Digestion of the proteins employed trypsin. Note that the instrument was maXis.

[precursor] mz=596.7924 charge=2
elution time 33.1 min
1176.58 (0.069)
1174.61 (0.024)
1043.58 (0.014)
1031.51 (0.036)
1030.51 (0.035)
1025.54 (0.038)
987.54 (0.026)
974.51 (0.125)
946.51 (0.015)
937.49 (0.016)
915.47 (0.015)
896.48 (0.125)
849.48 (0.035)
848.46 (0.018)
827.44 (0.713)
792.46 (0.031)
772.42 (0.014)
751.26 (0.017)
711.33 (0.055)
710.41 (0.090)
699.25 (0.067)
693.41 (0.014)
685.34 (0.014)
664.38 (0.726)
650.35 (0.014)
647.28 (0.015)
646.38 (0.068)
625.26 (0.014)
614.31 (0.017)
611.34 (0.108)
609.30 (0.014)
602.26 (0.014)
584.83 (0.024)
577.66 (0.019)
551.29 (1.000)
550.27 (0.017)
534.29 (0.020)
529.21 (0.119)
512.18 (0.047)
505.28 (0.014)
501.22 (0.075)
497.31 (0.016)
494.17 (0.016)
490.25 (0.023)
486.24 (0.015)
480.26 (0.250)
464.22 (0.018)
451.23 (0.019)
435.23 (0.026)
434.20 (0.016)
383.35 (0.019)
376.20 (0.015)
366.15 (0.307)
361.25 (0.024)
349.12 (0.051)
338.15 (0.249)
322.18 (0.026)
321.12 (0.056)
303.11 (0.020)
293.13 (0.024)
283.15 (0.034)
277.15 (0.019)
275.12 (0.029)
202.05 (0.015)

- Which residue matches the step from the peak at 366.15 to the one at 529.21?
  The residue mass of tyrosine (Y) is 163.06, which matches the gap of 163.06.

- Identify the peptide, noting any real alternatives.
  W(diox)FYIASAFR
Estimated probability: 0.90

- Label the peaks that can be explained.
  322.18 -> y2+, 480.26 -> y4+, 551.29 -> y5+, 664.38 -> y6+, 827.44 -> y7+, 974.51 -> y8+, 366.15 -> b2+, 529.21 -> b3+, 376.20 -> y3-NH3+, 338.15 -> a2+, 501.22 -> a3+, 277.15 -> int(YI), 435.23 -> int(YIAS)

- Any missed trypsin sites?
  No missed sites.